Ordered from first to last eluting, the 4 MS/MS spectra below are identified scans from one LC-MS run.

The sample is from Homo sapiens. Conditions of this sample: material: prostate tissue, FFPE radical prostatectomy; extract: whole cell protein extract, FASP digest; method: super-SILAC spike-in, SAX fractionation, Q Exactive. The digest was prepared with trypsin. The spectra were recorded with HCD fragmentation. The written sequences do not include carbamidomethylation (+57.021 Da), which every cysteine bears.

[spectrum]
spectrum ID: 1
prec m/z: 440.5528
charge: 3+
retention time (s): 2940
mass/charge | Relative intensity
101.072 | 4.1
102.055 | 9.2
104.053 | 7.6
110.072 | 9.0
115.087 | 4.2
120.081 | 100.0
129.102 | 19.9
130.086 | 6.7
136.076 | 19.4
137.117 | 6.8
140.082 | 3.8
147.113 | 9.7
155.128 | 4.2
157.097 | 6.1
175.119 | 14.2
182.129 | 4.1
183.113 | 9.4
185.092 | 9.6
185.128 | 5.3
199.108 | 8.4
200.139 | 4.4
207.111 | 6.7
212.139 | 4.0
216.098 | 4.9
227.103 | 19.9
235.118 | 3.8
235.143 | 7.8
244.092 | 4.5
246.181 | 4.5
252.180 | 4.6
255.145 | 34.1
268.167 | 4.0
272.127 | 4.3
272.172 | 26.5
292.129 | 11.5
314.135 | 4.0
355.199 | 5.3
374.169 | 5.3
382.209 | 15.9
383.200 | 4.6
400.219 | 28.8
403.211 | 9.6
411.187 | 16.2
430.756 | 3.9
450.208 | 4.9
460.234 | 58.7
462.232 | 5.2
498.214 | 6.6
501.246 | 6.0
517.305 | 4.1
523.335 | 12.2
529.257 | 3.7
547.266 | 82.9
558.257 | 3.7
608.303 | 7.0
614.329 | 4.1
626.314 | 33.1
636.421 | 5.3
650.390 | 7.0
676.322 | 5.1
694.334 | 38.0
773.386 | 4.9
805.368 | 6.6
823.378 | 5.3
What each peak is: 175.119: y1 +R; 272.172: y2 +P; 403.211: y3 +M; 460.234: y4 +G; 547.266: y5 +S; 694.334: y6 +F; 823.378: y7 +E; 157.097: b3++ +KSP; 400.219: b4 +S; 626.314: b6 +PE; 773.386: b7 +F; 255.145: y2-NH3; 529.257: y5-H2O; 676.322: y6-H2O; 805.368: y7-H2O; 199.108: b2-NH3; 382.209: b4-H2O; 608.303: b6-H2O; 185.092: int(SP); 227.103: int(PE); 292.129: int(FSG); 314.135: int(SPE); 374.169: int(PEF); 411.187: int(PSPE); 558.257: int(PSPEF); 102.055: imm E; 104.053: imm M; 120.081: imm F
Suggested sequence: KSPSPEFSGMPR
Confidence in the match: near certain
Competing matches: none found
Modified residues: none
Measured neutral mass: 1318.637 Da
Residues whose order the peaks leave open: K1-P3

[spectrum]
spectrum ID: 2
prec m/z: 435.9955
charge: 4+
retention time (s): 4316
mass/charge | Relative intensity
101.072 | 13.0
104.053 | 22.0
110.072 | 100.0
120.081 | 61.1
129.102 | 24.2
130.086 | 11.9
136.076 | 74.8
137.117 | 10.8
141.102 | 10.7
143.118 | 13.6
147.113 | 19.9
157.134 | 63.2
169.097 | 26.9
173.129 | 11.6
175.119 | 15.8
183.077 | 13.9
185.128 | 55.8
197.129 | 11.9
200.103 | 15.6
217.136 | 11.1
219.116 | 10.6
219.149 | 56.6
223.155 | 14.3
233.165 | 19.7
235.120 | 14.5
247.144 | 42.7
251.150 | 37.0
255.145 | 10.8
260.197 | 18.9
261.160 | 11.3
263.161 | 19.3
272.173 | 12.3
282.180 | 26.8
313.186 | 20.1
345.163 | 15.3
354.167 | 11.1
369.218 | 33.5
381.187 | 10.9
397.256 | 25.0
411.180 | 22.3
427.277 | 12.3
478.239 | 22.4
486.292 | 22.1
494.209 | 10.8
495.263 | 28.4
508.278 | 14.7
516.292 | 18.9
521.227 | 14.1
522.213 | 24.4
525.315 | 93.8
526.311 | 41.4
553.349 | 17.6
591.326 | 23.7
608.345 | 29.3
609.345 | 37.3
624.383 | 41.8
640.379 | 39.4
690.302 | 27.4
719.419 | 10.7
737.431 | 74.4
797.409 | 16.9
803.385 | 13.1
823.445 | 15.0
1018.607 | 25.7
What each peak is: 147.113: y1 +K; 260.197: y2 +L; 397.256: y3 +H; 553.349: y5 +GV; 640.379: y6 +S; 737.431: y7 +P; 369.218: y7++; 1018.607: y10 +PAL; 185.128: b2 +LA; 313.186: b3 +Q; 129.102: y1-H2O; 130.086: y1-NH3; 719.419: y7-H2O; 803.385: b7-NH3; 157.134: a2; 282.180: int(PAL); 381.187: int(SGVH); 411.180: int(CLH); 478.239: int(PSGVH); 591.326: int(PSGVHL); 101.072: imm Q; 110.072: imm H
Suggested sequence: LAQCLHPALPSGVHLK
Confidence in the match: near certain
Competing matches: none found
Modified residues: only the fixed ones
Protein's organism: Homo sapiens
Measured neutral mass: 1739.953 Da
Residues whose order the peaks leave open: L1-A2, C4-H6, P7-L9, G12-V13

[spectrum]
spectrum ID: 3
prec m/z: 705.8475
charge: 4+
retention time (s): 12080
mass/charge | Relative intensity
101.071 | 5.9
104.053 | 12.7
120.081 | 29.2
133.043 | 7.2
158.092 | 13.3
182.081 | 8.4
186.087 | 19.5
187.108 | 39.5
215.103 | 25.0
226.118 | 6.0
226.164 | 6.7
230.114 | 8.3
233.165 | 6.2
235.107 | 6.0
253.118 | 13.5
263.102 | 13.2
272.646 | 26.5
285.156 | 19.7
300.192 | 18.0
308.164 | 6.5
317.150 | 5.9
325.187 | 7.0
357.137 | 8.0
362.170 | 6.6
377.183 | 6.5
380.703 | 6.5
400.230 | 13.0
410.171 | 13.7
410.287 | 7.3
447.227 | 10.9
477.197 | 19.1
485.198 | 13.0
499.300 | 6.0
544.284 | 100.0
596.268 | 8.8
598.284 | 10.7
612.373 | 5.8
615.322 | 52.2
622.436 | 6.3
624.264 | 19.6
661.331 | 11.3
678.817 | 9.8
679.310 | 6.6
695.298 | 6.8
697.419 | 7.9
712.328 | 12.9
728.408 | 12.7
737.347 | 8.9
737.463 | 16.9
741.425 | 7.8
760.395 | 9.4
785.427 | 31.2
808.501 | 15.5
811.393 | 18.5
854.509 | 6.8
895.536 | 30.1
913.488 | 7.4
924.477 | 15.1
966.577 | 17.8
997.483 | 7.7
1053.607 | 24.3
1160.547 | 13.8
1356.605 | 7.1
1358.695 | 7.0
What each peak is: 447.227: y4; 544.284: y5 +P; 272.646: y5++; 615.322: y6 +A; 308.164: y6++; 728.408: y7 +L; 785.427: y8 +G; 913.488: y9 +Q; 1160.547: y11 +SC; 215.103: b2 +DV; 362.170: b3 +F; 477.197: b4 +D; 624.264: b5 +F; 737.347: b6 +I; 158.092: y1-NH3; 187.108: a2; 596.268: a5; 186.087: int(QG); 235.107: int(FD-CO); 263.102: int(FD); 300.192: int(VIS); 410.171: int(FDF); 485.198: int(PGSDQ); 598.284: int(PGSDQL); 101.071: imm Q; 120.081: imm F; 133.043: imm C(cam)
Suggested sequence: DVFDFIPGSDQLNVISCQGLAPSQGR
Confidence in the match: very likely
Competing matches: none found
Modified residues: only the fixed ones
Protein's organism: Homo sapiens
Measured neutral mass: 2819.361 Da
Residues whose order the peaks leave open: D1-V2, P7-I15, S16-C17, S23-R26

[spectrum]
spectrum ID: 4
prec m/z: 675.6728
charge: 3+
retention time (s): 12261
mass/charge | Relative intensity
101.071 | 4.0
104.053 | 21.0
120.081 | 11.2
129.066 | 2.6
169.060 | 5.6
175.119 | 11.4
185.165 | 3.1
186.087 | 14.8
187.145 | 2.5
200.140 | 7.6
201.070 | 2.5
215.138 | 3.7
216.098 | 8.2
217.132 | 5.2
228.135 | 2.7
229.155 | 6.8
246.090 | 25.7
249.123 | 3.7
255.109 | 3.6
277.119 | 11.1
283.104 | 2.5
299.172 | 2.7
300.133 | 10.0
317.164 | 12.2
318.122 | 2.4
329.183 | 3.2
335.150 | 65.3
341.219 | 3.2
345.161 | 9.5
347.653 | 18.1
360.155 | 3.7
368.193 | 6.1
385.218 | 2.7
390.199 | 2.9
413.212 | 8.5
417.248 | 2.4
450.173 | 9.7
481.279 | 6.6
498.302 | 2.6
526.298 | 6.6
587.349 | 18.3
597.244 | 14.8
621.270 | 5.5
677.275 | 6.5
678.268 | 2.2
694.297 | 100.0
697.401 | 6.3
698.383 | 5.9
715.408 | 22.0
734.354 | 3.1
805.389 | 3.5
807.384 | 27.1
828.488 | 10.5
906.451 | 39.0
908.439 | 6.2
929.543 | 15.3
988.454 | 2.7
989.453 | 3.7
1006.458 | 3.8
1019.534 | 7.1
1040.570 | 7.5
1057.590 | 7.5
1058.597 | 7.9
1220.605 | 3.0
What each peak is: 175.119: y1 +R; 335.150: y2 +C; 450.173: y3 +D; 597.244: y4 +F; 694.297: y5 +P; 347.653: y5++; 807.384: y6 +L; 906.451: y7 +V; 1019.534: y8 +I; 1220.605: y10 +NS; 246.090: b3 +GGM; 345.161: b4 +V; 621.270: b6 +FE; 734.354: b7 +L; 805.389: b8 +A; 1006.458: b10 +NS; 318.122: y2-NH3; 677.275: y5-NH3; 988.454: b10-H2O; 317.164: a4; 186.087: int(AN); 249.123: int(FE-CO); 277.119: int(FE); 299.172: int(LAN); 360.155: int(PFD); 390.199: int(FEL); 104.053: imm M; 120.081: imm F
Suggested sequence: GGMVFELANSIVLPFDCR
Confidence in the match: near certain
Competing matches: none found
Modified residues: only the fixed ones
Measured neutral mass: 2023.997 Da
Residues whose order the peaks leave open: G1-M3, F5-E6, N9-S10